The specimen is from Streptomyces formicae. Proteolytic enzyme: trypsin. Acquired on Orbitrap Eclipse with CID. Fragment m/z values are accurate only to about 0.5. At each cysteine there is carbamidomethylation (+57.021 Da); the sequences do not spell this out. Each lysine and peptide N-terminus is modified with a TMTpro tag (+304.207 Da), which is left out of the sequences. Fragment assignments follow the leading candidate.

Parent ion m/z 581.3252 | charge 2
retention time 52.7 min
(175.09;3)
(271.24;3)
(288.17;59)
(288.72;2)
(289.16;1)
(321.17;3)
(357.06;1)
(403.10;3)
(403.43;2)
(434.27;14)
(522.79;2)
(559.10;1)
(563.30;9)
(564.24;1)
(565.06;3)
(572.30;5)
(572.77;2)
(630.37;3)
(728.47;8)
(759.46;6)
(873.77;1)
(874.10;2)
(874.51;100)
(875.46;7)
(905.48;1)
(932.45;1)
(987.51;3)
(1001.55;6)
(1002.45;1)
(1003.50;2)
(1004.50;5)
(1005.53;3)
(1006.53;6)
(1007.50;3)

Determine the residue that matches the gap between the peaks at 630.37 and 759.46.
The distance between the peaks is 129.09, which fits the residue mass of glutamate (E), 129.04.

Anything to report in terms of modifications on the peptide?
Negative.

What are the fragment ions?
b5 (874.51), y2 (288.17), b1 (434.27), y6 (728.47), b5+i (875.46), b4 (759.46), prec-H2O^2 (572.30), b3 (630.37), b6 (987.51), y1 (175.09), y2-NH3 (271.24), y3 (403.10)

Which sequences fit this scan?
EPVEDLR (almost certain)

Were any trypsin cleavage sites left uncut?
There are none.